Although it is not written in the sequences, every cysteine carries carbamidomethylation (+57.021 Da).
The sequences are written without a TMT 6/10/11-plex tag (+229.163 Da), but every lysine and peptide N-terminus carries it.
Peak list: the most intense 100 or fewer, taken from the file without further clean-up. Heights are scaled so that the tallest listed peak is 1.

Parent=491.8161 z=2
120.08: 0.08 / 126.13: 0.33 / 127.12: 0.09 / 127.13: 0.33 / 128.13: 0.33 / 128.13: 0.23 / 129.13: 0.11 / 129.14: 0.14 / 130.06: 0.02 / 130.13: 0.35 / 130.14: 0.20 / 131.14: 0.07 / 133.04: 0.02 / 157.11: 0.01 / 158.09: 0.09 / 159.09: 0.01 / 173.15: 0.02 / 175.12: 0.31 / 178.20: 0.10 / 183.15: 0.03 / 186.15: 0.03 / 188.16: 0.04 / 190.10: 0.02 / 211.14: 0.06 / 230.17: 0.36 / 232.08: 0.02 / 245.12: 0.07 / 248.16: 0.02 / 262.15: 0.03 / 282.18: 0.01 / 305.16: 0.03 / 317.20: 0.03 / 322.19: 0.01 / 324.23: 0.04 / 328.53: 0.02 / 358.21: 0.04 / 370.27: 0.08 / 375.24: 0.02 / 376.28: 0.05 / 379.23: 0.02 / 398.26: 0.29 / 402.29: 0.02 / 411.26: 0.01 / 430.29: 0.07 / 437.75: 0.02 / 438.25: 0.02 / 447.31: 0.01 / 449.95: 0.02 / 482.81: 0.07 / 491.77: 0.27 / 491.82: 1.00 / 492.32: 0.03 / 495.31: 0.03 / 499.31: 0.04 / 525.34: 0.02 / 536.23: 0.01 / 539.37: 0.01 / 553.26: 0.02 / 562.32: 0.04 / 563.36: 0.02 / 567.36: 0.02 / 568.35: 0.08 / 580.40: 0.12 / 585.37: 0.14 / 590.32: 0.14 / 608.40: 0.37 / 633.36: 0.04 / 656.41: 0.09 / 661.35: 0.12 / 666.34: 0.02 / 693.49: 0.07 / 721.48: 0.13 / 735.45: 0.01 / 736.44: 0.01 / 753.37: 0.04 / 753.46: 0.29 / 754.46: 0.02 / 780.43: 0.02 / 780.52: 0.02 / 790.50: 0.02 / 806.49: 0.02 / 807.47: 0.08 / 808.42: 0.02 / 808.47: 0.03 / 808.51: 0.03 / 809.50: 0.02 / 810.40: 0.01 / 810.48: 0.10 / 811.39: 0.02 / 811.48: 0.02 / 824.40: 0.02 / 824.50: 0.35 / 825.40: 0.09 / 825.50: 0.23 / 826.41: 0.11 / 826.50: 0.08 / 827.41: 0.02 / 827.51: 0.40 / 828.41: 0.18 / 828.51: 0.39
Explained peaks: 175.12 = y1 +R; 262.15 = y2 +S; 375.24 = y3 +L; 585.37 = y5 +PL; 656.41 = y6 +A; 398.26 = b2 +PA; 495.31 = b3 +P; 608.40 = b4 +L; 721.48 = b5 +L; 808.51 = b6 +S; 157.11 = y1-H2O; 158.09 = y1-NH3; 245.12 = y2-NH3; 358.21 = y3-NH3; 567.36 = y5-H2O; 568.35 = y5-NH3; 790.50 = b6-H2O; 370.27 = a2; 580.40 = a4; 693.49 = a5; 780.52 = a6; 482.81 = precursor-H2O²⁺; 491.82 = precursor²⁺; 282.18 = int(APL); 324.23 = int(PLL); 411.26 = int(PLLS); 230.17 = intact tag; 126.13 = tag reporter; 127.12 = tag reporter; 127.13 = tag reporter; 128.13 = tag reporter; 128.13 = tag reporter; 129.13 = tag reporter; 129.14 = tag reporter; 130.13 = tag reporter; 130.14 = tag reporter; 131.14 = tag reporter; 492.32 = precursor²⁺ M+1
Ranked matches:
1. PAPLLSR, high
Formula: C42[13C]4H80N11[15N]O11 | Error: +0.2 ppm | Explained intensity: 58% | Bonds covered: 6 of 6 | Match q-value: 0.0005 | Precursor neutral mass: 981.618 Da | Stretches of unproven order: none

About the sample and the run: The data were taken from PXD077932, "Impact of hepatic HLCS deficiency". The sample comes from Mus musculus. The peptides result from digestion with trypsin. Fragmentation: HCD; instrument: Orbitrap Fusion Lumos.